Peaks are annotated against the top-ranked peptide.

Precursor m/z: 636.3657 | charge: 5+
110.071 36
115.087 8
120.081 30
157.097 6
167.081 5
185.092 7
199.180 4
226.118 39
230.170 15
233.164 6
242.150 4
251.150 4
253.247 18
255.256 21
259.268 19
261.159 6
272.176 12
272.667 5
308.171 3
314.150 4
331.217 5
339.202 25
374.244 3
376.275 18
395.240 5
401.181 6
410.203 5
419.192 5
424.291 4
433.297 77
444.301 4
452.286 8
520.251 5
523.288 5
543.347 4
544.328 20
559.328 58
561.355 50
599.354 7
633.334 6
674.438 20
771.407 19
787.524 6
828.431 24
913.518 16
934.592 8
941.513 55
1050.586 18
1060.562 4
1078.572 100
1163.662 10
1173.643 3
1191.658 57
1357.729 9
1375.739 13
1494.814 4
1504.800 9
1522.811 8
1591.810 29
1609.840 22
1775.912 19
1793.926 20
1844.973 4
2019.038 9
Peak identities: 110.071 (H immonium), 120.081 (F immonium), 230.170 (tag ion), 272.667 (y_3-17^2), 308.171 (int GLH), 331.217 (b_1), 339.202 (int PQL), 374.244 (int LIF), 376.275 (y_1), 410.203 (int PSPQ), 419.192 (int PSFS), 433.297 (y_2), 444.301 (b_2), 452.286 (int PQLI), 523.288 (int PSPQL), 543.347 (y_3-18), 544.328 (y_3-17), 559.328 (b_3), 561.355 (y_3), 599.354 (int PQLIF), 674.438 (y_4), 787.524 (y_5), 934.592 (y_6), 1060.562 (b_8-17), 1173.643 (b_9-17), 1357.729 (b_11-17), 1504.800 (b_12-17), 1775.912 (b_15-17)
Assignment: [+229.1629]-TIDPNGLHLPSFSPSPQLIFIIQGK[+229.1629]
Reliability: high
Formula: C143[13C]8H239N33[15N]2O39
Theoretical neutral mass: 3176.8004 Da
Intensity explained: 44%
Cleavages seen: 9 of 24
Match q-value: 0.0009

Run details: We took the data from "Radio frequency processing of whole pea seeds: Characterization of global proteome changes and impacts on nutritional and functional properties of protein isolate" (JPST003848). The sample is from Lathyrus oleraceus subsp. oleraceus. Recorded for this sample: material: seed protein isolate. Enzymatic digestion was performed using trypsin. Mass spectrometer used: Q Exactive.